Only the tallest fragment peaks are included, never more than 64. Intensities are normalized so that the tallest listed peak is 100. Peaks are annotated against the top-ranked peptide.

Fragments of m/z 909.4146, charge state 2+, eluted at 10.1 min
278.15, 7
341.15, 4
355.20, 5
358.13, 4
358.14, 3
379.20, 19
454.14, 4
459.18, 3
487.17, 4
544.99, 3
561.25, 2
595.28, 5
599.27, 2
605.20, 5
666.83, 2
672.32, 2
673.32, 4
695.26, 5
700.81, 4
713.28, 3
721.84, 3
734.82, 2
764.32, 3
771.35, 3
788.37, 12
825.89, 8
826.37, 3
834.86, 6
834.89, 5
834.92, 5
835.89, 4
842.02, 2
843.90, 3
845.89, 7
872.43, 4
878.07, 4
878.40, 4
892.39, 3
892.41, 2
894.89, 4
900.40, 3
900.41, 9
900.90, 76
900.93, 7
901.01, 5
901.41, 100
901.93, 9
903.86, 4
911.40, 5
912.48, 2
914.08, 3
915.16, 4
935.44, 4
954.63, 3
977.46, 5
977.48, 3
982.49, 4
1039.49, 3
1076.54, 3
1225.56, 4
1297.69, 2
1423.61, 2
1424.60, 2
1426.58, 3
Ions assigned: 278.15 y2 | 341.15 internal-NEP | 355.20 internal-PEK | 358.13 b3 | 379.20 y3 | 459.18 a4 | 487.17 b4 | 595.28 y5 | 695.26 b6-18 | 713.28 b6 | 721.84 y13-18(2+) | 764.32 y7-17 | 825.89 b15-18(2+) | 826.37 b15-17(2+) | 834.89 b15(2+) | 900.41 precursor-18(2+) | 900.90 precursor-17(2+) | 901.41 precursor-17(2+)+i | 977.46 y9
Peptide candidates:
1. QDNEPEKPVADSETKM (prob. 0.99)
Calculated mass: 1816.8149 Da
Bond coverage: 8 of 15
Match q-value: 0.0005
Protein match: Excitatory amino acid transporter 1 (Slc1a3, P56564)
Residues: 528-543
Precursor neutral mass: 1816.815 Da
Stretches of unproven order: Q1-N3, P5-E6, P8-D11, S12-E13

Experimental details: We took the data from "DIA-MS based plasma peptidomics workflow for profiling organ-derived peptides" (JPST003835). Species: Mus musculus. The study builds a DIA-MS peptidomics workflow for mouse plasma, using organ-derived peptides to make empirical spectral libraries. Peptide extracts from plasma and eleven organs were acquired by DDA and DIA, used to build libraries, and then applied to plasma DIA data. Protease digestion: not performed. Instrument of acquisition: timsTOF HT.